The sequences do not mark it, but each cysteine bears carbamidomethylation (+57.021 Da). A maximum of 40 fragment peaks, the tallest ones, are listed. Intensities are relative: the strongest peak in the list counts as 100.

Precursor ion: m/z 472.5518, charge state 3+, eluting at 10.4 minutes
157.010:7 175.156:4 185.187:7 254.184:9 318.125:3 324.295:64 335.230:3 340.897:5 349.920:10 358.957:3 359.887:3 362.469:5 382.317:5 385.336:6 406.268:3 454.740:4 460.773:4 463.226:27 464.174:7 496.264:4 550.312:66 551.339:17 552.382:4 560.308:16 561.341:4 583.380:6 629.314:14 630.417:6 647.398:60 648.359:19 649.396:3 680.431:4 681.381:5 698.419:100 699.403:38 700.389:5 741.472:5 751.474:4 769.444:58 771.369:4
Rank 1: RPQGGSDAPSGACR
Chance of being right: 0.60
Could also be: other (0.40)
Neutral mass: 1414.634 Da
Ion assignments:
157.010 7 ?
175.156 4 ?
185.187 7 ?
254.184 9 ?
318.125 3 y2-NH3
324.295 64 ?
335.230 3 ?
340.897 5 ?
349.920 10 ?
358.957 3 ?
359.887 3 ?
362.469 5 ?
382.317 5 ?
385.336 6 ?
406.268 3 ?
454.740 4 ?
460.773 4 ?
463.226 27 ?
464.174 7 ?
496.264 4 b5
550.312 66 ?
551.339 17 ?
552.382 4 ?
560.308 16 ?
561.341 4 ?
583.380 6 ?
629.314 14 ?
630.417 6 ?
647.398 60 ?
648.359 19 ?
649.396 3 ?
680.431 4 ?
681.381 5 ?
698.419 100 ?
699.403 38 ?
700.389 5 ?
741.472 5 ?
751.474 4 ?
769.444 58 ?
771.369 4 ?

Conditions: Experimental condition: run type: standard. Precursors were fragmented using HCD. Source: synthetic peptides.